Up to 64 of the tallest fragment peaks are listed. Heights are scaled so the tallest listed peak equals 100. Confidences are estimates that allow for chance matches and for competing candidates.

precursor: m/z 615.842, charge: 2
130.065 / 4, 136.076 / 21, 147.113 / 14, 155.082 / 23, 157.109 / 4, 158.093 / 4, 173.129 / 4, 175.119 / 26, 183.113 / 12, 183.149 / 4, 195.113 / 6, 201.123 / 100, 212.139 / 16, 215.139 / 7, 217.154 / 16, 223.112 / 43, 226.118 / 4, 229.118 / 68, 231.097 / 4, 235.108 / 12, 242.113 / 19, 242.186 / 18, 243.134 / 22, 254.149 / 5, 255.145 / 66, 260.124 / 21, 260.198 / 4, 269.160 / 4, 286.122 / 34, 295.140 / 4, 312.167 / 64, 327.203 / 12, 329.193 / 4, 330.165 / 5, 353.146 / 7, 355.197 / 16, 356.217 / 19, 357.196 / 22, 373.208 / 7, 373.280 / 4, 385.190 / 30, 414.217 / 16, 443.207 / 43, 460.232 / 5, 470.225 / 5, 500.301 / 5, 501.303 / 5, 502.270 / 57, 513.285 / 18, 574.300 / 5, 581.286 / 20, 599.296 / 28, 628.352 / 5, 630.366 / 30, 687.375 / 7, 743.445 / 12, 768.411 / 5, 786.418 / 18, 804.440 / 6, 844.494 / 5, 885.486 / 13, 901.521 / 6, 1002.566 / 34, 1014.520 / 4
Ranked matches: {"VETGTLKPGMVV": "confident"}
Monoisotopic mass: 1229.6690 Da
Share of listed intensity explained: 41%
Cleavages seen: 7 of 11
Residues whose order the peaks leave open: V1-E2, P8-M10
Interpreted peaks:
a2 201.123
y2 217.154
b2 229.118
internal TGT-18 242.113
internal TGT 260.124
internal PGM 286.122
b3 330.165
internal TGTL 373.208
internal PGMV 385.190
internal KPGM 414.217
b5-18 470.225
y5 502.270
y6 630.366
y7 743.445
y8 844.494
y9 901.521
y10 1002.566
b10 1014.520

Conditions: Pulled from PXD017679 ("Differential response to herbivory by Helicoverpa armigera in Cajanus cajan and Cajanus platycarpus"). Origin (species): Cajanus cajan. Sample details: material: leaf. The digesting enzyme was trypsin. Acquisition was done on Q Exactive HF.